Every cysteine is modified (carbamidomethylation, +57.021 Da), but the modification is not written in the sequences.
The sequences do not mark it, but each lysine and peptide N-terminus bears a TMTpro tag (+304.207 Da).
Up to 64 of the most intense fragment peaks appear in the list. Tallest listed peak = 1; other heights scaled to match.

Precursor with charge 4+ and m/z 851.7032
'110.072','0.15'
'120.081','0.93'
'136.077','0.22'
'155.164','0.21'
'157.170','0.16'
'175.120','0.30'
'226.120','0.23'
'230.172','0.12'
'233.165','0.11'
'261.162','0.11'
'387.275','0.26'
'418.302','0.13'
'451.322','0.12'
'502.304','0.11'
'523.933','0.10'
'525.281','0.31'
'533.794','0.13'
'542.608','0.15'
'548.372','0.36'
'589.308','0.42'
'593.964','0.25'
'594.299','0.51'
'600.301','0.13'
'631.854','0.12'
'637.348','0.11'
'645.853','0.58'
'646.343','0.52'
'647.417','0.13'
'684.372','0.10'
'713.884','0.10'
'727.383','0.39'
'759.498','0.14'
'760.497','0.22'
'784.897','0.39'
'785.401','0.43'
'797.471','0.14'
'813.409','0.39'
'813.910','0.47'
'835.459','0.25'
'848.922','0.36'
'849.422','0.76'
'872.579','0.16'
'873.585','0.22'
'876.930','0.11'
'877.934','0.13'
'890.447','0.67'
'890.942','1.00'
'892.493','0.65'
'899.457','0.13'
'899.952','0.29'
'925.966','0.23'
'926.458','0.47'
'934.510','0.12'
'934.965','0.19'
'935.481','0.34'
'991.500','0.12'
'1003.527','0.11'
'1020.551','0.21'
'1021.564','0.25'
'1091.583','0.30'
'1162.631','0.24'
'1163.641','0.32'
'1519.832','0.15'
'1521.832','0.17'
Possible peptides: {"HGANIHDQLYDGATALFLAAQGGYLDVIR": "99%"}
Modified residues: only the fixed ones
Calculated monoisotopic mass: 3402.7645 Da
Precursor mass error: +5.6 ppm
Intensity explained: 66%
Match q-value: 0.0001
Species: Mus musculus
Precursor neutral mass: 3402.784 Da
Order not shown by the fragments: H1-N4, F17-L18, G23-L25, V27-I28
What each peak is:
- y1, 175.120
- y3, 387.275
- y4, 502.304
- y7, 835.459
- y8, 892.493
- y9, 1020.551
- y10, 1091.583
- y11, 1162.631
- b4, 684.372
- b5, 797.471
- b6, 934.510
- b7++, 525.281
- b8++, 589.308
- b9++, 645.853
- b10++, 727.383
- b11++, 784.897
- b12++, 813.409
- b12+++, 542.608
- b13++, 848.922
- b14++, 899.457
- b15++, 934.965
- b16++, 991.500
- y9-NH3, 1003.527
- b9-NH3++, 637.348
- b14-H2O++, 890.447
- b14-NH3++, 890.942
- b15-H2O++, 925.966
- b15-NH3++, 926.458
- internal LF-CO, 233.165
- internal LF, 261.162
- imm(H), 110.072
- imm(F), 120.081
- imm(Y), 136.077
- b11++ M+1, 785.401
- b12++ M+1, 813.910
- y9 M+1, 1021.564
- y11 M+1, 1163.641

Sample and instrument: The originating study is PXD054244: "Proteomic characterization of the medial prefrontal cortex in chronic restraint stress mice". Organism(s): Mus musculus. Recorded for this sample: material: medial prefrontal cortex. The digestion used trypsin. Data acquired on Orbitrap Fusion Lumos.